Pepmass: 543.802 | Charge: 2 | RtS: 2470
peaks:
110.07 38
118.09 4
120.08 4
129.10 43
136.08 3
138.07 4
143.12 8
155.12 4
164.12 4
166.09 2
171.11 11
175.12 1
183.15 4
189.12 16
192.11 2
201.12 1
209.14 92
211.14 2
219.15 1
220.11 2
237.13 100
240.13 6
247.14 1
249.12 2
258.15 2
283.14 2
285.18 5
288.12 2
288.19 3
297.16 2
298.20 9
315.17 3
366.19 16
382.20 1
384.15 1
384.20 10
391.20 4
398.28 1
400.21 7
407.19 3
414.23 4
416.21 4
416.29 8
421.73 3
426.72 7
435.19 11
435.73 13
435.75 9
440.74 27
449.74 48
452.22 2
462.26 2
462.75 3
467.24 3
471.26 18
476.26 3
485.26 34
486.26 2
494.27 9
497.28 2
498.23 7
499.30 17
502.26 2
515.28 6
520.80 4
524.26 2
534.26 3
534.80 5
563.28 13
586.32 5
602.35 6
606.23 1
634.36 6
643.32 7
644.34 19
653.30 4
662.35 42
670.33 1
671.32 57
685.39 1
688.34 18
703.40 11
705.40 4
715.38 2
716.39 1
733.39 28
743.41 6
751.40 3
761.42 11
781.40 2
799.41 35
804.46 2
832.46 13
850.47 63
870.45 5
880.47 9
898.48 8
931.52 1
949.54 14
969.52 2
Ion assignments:
118.09 → y(1)+ +V
189.12 → y(2)+ +A
288.19 → y(3)+ +V
416.29 → y(4)+ +K
602.35 → y(6)+ +GE
703.40 → y(7)+ +T
850.47 → y(8)+ +F
949.54 → y(9)+ +V
237.13 → b(2)+ +HV
384.20 → b(3)+ +F
671.32 → b(6)+ +TGE
799.41 → b(7)+ +K
400.21 → b(7)++
898.48 → b(8)+ +V
449.74 → b(8)++
969.52 → b(9)+ +A
485.26 → b(9)++
171.11 → y(2)-H2O+
398.28 → y(4)-H2O+
685.39 → y(7)-H2O+
832.46 → y(8)-H2O+
931.52 → y(9)-H2O+
366.19 → b(3)-H2O+
467.24 → b(4)-H2O+
524.26 → b(5)-H2O+
653.30 → b(6)-H2O+
781.40 → b(7)-H2O+
391.20 → b(7)-H2O++
880.47 → b(8)-H2O+
440.74 → b(8)-H2O++
476.26 → b(9)-H2O++
209.14 → a(2)+
643.32 → a(6)+
534.80 → precursor-H2O++
219.15 → int VF-CO
240.13 → int EK-H2O
247.14 → int VF
249.12 → int FT
258.15 → int EK
288.12 → int TGE
297.16 → int GEK-H2O
315.17 → int GEK
414.23 → int GEKV
416.21 → int TGEK
435.19 → int FTGE
110.07 → immonium H
120.08 → immonium F
Shortlist:
  HVFTGEKVAV | 0.99
PTMs: none
Molecular formula: C50H79N13O14
Intensity explained: 65%
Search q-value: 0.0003
Taxon: Homo sapiens
Precursor neutral mass: 1085.589 Da

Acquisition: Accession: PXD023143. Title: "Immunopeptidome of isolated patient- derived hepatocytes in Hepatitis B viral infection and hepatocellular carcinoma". Sampled organism(s): Homo sapiens. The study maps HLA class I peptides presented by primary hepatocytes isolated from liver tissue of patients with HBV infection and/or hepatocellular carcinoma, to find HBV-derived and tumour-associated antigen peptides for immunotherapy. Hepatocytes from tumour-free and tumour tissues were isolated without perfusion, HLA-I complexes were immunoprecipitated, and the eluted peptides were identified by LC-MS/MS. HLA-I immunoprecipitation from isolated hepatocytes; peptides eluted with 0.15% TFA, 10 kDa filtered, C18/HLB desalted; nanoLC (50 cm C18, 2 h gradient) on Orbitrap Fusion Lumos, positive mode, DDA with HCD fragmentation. Sample details: extract: HLA-I bound peptides (immunoprecipitation). No protease was used to prepare these peptides. The mass spectrometer used was Orbitrap Fusion Lumos, with HCD as the fragmentation method.